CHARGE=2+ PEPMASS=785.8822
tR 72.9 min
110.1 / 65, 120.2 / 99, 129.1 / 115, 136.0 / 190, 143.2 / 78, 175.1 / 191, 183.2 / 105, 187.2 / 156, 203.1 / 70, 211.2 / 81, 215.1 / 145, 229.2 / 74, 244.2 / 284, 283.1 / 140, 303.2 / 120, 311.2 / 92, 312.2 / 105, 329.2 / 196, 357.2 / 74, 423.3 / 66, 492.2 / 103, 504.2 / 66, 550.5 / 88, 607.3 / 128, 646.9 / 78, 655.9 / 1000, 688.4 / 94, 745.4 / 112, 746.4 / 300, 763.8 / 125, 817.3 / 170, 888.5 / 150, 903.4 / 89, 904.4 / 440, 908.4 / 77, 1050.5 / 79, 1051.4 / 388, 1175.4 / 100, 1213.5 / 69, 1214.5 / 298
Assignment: unknown
Neutral mass: 1569.750 Da

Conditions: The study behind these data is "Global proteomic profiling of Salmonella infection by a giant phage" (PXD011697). The material is from Salmonella phage SPN3US. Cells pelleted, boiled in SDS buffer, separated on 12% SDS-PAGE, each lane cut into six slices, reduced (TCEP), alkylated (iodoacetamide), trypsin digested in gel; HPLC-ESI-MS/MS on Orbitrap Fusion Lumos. For digestion, trypsin was used. Analysis was carried out on Orbitrap Fusion Lumos. Fragment masses are of low resolution, good to about 0.5 m/z.